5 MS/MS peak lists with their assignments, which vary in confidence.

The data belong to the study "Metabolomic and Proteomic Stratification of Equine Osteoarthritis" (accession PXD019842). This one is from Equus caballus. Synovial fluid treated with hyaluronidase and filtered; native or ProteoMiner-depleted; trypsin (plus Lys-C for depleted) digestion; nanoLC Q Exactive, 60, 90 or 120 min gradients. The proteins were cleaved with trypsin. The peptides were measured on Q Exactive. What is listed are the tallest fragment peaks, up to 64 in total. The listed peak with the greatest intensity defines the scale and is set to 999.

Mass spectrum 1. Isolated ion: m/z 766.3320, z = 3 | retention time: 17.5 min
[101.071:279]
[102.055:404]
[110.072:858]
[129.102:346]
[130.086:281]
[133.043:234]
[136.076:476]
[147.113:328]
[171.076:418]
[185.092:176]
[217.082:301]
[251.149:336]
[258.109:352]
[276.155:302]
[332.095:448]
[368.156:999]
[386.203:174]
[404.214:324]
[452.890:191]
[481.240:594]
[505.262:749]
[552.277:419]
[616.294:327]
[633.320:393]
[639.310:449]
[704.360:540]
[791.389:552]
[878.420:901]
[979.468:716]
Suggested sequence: TEHLASC(+57.02)SEDSTTSSAQTQEK
Estimated confidence: 0.99
Elemental formula: C89H145N27O42S
Share of listed intensity explained: 87%
From protein: Thiol proteinase inhibitor (KNG1, A0A5F5PUE2)
Protein positions: 533-553
Taxon: Equus caballus
Fragment ions: Imm-Q at 101.071, Imm-E at 102.055, Imm-H at 110.072, y1-H2O at 129.102, y1-NH3 at 130.086, Imm-C(cam) at 133.043, y1 at 147.113, internal-SE at 217.082, internal-HL at 251.149, internal-QE at 258.109, y2 at 276.155, b3 at 368.156, y3-H2O at 386.203, y3 at 404.214, b4 at 481.240, y4 at 505.262, b5 at 552.277, y5-NH3 at 616.294, y5 at 633.320, b6 at 639.310, y6 at 704.360, y7 at 791.389, y8 at 878.420, y9 at 979.468

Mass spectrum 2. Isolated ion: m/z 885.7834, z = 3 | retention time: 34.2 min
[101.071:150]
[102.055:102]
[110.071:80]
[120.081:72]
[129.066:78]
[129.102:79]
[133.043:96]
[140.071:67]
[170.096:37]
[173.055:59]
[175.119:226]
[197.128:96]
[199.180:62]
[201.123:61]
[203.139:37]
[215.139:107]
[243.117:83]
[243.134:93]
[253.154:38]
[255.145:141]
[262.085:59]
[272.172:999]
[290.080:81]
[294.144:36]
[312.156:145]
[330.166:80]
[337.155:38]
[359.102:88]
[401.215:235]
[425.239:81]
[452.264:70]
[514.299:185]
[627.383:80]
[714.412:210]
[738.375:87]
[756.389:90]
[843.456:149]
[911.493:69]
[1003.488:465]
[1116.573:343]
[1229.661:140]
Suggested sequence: ELSLAGNALGDEGAQLLC(+57.02)ESLLEPR
Estimated confidence: 0.99
Elemental formula: C112H187N31O41S
Share of listed intensity explained: 83%
From protein: Ribonuclease inhibitor (RNH1, A0A3Q2GW51)
Protein positions: 510-534
Taxon: Equus caballus
Fragment ions: Imm-Q at 101.071, a1 at 102.055, internal-AG at 129.066, Imm-C(cam) at 133.043, internal-GD at 173.055, y1 at 175.119, internal-LS at 201.123, a2 at 215.139, b2 at 243.134, y2-NH3 at 255.145, internal-C(+57.02)E-CO at 262.085, y2 at 272.172, internal-C(+57.02)E at 290.080, b3-H2O at 312.156, b3 at 330.166, y3 at 401.215, b4-H2O at 425.239, y4 at 514.299, y5 at 627.383, y6 at 714.412, b8-H2O at 738.375, b8 at 756.389, y7 at 843.456, y8 at 1003.488, y9 at 1116.573, y10 at 1229.661

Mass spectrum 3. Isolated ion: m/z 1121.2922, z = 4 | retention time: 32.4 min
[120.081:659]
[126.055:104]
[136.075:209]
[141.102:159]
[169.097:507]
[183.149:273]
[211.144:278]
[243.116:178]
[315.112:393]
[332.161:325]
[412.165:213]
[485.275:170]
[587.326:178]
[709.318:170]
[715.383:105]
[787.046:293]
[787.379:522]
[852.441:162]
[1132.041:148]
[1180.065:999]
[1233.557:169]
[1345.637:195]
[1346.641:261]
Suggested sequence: C(+57.02)GPPPPIDNGDITTFPLPAYPPGSTVEYQC(+57.02)QFLHQLQGNR
Estimated confidence: 0.60
Fragment ions: Imm-F at 120.081, Imm-Y at 136.075, internal-PA-CO at 141.102, internal-PA at 169.097, internal-PI-CO at 183.149, internal-PI at 211.144, b3 at 315.112, internal-PAY at 332.161, b4 at 412.165, y5 at 587.326, y6 at 715.383, y20+++ at 787.046, y20+++ isotope at 787.379, y7 at 852.441, y20++ at 1180.065, b12 at 1233.557, y23++ at 1345.637

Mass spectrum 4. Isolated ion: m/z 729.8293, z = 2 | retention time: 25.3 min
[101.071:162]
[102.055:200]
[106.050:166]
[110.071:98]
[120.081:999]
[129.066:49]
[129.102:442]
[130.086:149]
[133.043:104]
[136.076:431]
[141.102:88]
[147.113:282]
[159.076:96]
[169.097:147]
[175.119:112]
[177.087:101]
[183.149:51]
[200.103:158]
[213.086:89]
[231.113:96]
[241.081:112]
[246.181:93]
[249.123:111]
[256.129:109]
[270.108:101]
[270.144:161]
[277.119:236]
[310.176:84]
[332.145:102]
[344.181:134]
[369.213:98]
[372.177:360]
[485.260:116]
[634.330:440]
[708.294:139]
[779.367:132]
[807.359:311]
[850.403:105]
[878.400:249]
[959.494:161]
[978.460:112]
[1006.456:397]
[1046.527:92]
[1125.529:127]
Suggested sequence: unidentified

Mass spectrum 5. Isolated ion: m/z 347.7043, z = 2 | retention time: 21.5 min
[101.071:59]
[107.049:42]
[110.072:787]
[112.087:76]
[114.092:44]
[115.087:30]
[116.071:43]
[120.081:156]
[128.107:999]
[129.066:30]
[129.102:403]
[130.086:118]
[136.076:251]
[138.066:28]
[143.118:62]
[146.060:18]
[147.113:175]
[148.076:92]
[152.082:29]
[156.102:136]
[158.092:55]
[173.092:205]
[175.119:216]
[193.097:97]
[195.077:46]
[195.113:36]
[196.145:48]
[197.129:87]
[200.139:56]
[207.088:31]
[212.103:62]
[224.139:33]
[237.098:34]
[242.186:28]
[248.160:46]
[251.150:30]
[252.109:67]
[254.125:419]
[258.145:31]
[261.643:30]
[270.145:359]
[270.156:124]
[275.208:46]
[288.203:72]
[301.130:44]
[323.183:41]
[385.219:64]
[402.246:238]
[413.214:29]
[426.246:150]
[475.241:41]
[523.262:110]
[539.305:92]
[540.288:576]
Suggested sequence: no reliable match